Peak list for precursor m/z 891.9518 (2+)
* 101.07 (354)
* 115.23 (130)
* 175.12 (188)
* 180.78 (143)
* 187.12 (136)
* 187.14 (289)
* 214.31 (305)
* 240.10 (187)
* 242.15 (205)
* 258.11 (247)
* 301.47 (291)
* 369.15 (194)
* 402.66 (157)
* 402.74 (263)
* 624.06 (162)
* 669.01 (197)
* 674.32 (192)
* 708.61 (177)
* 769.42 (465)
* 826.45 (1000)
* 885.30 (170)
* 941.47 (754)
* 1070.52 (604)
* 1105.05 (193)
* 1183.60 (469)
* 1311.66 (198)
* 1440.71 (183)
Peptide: TLQEQLEN(deam)GPNAQLAR
Confidence: 0.99
Modifications: deamidation on N8
Monoisotopic mass: 1781.8908 Da
Cleavages seen: 7 of 15
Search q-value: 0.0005
Taxon: Sus scrofa
Peak assignments:
- y8, 826.45
- y10, 1070.52
- y11, 1183.60
- y7, 769.42
- immonium Q, 101.07
- a2, 187.14
- internal-QE, 258.11
- internal-LQ, 242.15
- y12, 1311.66
- y1, 175.12
- internal-QE-18, 240.10
- y13, 1440.71

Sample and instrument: The sample was obtained from Sus scrofa domesticus. Cleaved with trypsin. The instrument in this experiment was Q Exactive HF; ions were fragmented by HCD.